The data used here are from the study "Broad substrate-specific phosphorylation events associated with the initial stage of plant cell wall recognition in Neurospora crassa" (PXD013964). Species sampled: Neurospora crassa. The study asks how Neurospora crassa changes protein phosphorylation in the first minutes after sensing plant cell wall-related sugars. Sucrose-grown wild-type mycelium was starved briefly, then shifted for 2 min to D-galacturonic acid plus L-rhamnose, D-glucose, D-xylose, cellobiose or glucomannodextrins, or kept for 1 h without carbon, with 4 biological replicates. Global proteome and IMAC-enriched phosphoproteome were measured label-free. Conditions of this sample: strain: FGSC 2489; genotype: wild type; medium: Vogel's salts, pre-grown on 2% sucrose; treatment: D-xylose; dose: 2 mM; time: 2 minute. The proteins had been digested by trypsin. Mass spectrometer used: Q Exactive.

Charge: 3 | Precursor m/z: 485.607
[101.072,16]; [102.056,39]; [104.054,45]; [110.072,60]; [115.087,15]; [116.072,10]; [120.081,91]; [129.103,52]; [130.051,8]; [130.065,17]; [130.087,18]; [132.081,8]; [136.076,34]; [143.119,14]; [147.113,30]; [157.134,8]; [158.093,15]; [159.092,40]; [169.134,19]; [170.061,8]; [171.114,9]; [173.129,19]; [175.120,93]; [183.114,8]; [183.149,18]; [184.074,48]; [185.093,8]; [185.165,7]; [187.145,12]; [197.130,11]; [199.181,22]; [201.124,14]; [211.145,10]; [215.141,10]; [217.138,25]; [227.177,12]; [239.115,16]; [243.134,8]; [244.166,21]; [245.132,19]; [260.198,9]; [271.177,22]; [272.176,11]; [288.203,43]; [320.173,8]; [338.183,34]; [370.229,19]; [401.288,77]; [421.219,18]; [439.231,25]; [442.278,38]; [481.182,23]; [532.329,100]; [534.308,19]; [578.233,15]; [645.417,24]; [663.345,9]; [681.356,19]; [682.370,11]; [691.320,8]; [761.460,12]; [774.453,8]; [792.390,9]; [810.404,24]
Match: TVHTLEELMLLR
Conf.: very strong, 99%
Elemental formula: C64H111N17O19S | Intensity explained: 57% | From protein: Mitochondrial intermediate peptidase (oct-1, Q7SDD5) | Precursor neutral mass: 1453.799 Da | Order taken from the database: T1-V2, L5-E6
Peak assignments: 175.120 y1, 288.203 y2, 401.288 y3, 532.329 y4, 645.417 y5, 774.453 y6, 201.124 b2, 338.183 b3, 439.231 b4, 681.356 b6, 810.404 b7, 158.093 y1-NH3, 271.177 y2-NH3, 183.114 b2-H2O, 320.173 b3-H2O, 421.219 b4-H2O, 534.308 b5-H2O, 663.345 b6-H2O, 792.390 b7-H2O, 173.129 a2, 187.145 internal TL-CO, 197.130 internal TL-H2O, 199.181 internal LL-CO, 215.141 internal TL, 217.138 internal LM-CO, 227.177 internal LL, 239.115 internal HT, 243.134 internal LE, 245.132 internal LM, 102.056 Imm-E, 104.054 Imm-M, 110.072 Imm-H